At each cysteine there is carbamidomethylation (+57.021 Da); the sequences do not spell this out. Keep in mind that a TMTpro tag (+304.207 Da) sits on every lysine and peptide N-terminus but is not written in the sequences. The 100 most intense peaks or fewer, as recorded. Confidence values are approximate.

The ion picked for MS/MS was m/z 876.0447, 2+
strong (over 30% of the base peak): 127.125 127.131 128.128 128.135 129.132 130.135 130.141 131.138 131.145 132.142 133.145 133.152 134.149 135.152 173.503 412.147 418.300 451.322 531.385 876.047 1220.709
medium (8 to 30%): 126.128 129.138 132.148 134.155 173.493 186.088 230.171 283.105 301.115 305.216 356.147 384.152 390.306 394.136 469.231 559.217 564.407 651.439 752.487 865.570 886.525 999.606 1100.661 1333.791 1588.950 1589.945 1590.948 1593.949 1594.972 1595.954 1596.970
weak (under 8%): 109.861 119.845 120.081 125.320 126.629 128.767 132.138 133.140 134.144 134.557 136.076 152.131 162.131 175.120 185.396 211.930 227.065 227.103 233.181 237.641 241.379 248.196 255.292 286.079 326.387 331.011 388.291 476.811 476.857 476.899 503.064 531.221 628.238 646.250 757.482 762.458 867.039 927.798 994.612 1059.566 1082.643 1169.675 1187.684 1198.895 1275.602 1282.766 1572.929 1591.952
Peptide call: ILPEEITSLK
Match confidence: firm
Modifications: only the fixed ones; Formula: C68[13C]14H141N13[15N]4O23; Calculated monoisotopic mass: 1750.0737 Da; Error: +0.6 ppm; Matched intensity: 76%; Bonds covered: 8 of 9
Marked peaks: reporter = 126.128 | reporter = 127.125 | reporter = 127.131 | reporter = 128.128 | reporter = 128.135 | reporter = 129.132 | reporter = 129.138 | reporter = 130.135 | reporter = 130.141 | reporter = 131.138 | reporter = 131.145 | reporter = 132.138 | reporter = 132.142 | reporter = 132.148 | reporter = 133.140 | reporter = 133.145 | reporter = 133.152 | reporter = 134.144 | reporter = 134.149 | reporter = 134.155 | reporter = 135.152 | PE internal = 227.103 | tag ion = 305.216 | PEE internal = 356.147 | a1 = 390.306 | b1 = 418.300 | y1 = 451.322 | LPEE internal = 469.231 | b2 = 531.385 | y2 = 564.407 | y3 = 651.439 | y4 = 752.487 | b4 = 757.482 | y5 = 865.570 | prec-18(2+) = 867.039 | prec(2+) = 876.047 | b5 = 886.525 | y6 = 994.612 | b6 = 999.606 | b7-18 = 1082.643 | b7 = 1100.661 | b8-18 = 1169.675 | b8 = 1187.684 | y8 = 1220.709 | b9-18 = 1282.766 | y9 = 1333.791

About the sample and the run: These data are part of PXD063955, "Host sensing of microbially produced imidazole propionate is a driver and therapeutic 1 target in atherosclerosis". Organism(s): Mus musculus. Proteolytic enzyme: trypsin. Acquisition details: instrument Orbitrap Fusion, fragmentation HCD.